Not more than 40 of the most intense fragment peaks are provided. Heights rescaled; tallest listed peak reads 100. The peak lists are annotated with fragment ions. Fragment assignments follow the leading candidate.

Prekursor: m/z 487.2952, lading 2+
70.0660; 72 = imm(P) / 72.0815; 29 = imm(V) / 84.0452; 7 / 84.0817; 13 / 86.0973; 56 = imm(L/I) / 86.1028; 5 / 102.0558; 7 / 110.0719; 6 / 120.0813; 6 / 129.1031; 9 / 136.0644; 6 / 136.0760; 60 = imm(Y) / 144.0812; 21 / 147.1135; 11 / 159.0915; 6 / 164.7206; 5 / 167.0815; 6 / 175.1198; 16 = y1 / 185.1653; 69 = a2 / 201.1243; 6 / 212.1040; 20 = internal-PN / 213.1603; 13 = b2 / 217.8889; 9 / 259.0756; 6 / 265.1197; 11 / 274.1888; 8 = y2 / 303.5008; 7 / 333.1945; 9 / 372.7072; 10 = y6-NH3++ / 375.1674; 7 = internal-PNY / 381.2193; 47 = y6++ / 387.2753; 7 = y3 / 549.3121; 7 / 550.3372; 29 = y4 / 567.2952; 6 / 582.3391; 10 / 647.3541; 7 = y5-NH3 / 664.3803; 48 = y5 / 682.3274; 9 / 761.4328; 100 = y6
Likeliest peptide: LVPNYLVR (prob. 0.99)
Modifications: none
Formula: C46H76N12O11
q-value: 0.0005
Observed mass: 972.576 Da

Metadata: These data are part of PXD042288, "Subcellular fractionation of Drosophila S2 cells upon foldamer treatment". The sample material stems from Drosophila melanogaster. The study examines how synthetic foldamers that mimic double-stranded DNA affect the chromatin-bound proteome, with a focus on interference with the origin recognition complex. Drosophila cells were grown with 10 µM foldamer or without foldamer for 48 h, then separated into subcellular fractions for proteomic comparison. The sample: material: cultured cells; medium: Schneider's Drosophila medium; time: 48 h. Digestion of the proteins employed trypsin. The instrument was Q Exactive HF, and the fragmentation method was HCD.